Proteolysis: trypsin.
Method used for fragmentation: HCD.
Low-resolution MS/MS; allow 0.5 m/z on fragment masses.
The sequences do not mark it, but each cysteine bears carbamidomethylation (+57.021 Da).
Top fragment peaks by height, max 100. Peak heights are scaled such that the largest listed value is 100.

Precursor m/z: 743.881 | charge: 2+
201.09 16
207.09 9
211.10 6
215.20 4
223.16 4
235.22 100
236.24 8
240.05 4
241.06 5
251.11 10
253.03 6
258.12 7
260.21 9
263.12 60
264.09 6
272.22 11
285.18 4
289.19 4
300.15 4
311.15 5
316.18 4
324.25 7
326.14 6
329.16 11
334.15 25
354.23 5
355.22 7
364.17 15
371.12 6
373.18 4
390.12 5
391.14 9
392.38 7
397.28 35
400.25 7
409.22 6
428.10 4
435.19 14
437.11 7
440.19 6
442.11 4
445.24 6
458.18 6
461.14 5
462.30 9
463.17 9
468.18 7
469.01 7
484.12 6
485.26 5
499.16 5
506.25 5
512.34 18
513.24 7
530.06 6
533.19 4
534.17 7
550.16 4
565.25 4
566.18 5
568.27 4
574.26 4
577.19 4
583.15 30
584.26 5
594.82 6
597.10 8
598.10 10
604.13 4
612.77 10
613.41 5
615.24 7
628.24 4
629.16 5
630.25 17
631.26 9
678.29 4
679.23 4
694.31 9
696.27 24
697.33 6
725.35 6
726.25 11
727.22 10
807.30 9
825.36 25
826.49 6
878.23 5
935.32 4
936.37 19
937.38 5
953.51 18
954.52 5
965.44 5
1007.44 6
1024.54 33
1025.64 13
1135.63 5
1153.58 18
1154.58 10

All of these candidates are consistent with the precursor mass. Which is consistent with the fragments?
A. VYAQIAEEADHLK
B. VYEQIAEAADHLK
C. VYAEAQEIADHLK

It's C: VYAEAQEIADHLK. Matched b and y ions stand at 13 for A, 10 for B and 16 for C.

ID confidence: 99%
Ion assignments: a2 = 235.22; b2 = 263.12; y3 = 397.28; y9 = 1024.54; y5 = 583.15; y7 = 825.36; b3 = 334.15; y6 = 696.27; y8-NH3 = 936.37; y10 = 1153.58; y8 = 953.51; y4 = 512.34; a4 = 435.19; y9 isotope = 1025.64; y10 isotope = 1154.58; y11(2+) = 612.77; y12(2+) = 694.31; y2 = 260.21; b4 = 463.17; b5 = 534.17; y4 isotope = 513.24; y7 isotope = 826.49; b4-H2O = 445.24; y6 isotope = 697.33; y10-H2O = 1135.63; y8 isotope = 954.52; y8-NH3 isotope = 937.38; y5 isotope = 584.26; a5 = 506.25; y5-H2O = 565.25; y6-H2O = 678.29; b3-H2O = 316.18